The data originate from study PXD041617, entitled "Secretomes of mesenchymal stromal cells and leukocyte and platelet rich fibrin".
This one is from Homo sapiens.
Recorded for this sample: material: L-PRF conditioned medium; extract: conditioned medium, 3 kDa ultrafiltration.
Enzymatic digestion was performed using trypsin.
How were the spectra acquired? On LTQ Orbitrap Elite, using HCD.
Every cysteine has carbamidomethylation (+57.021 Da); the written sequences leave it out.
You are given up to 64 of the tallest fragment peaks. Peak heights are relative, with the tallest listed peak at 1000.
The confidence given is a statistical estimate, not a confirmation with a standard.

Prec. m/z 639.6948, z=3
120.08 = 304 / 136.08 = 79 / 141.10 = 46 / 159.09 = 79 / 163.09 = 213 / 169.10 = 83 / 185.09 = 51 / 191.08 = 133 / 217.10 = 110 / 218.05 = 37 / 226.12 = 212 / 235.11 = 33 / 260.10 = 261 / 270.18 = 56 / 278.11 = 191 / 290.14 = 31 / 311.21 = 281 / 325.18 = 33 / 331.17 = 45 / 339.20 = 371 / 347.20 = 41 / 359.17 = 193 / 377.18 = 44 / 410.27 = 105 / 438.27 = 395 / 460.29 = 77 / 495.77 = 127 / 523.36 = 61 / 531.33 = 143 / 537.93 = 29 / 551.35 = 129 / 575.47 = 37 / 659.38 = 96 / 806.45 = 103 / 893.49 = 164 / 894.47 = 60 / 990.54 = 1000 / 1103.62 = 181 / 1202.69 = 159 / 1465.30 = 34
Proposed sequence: [Carbamyl]-FSVPAGIVIPSFQALTAR
Match confidence: 0.90
Modified residues: carbamylation on the N-terminus; Molecular formula: C89H141N23O24; Theoretical neutral mass: 1916.0520 Da; Mass error: +5.5 ppm; Backbone bonds with an ion: 12 of 17; Protein: Apolipoprotein B-100 (APOB, P04114); Organism: Homo sapiens; Measured neutral mass: 1916.063 Da; Order not fixed by the main ion series: P4-I7, T16-R18
Fragment ions:
| m/z | ion |
|---|---|
| 347.20 | y3 |
| 460.29 | y4 |
| 531.33 | y5 |
| 659.38 | y6 |
| 806.45 | y7 |
| 893.49 | y8 |
| 990.54 | y9 |
| 495.77 | y9²⁺ |
| 1103.62 | y10 |
| 1202.69 | y11 |
| 191.08 | b1 |
| 278.11 | b2 |
| 377.18 | b3 |
| 260.10 | b2-H2O |
| 359.17 | b3-H2O |
| 163.09 | a1 |
| 141.10 | internal PA-CO |
| 169.10 | internal PA |
| 185.09 | internal PS |
| 217.10 | internal SF-H2O |
| 226.12 | internal PAG |
| 235.11 | internal SF |
| 270.18 | internal GIV |
| 339.20 | internal PAGI |
| 438.27 | internal PAGIV |
| 551.35 | internal PAGIVI |
| 120.08 | immonium F |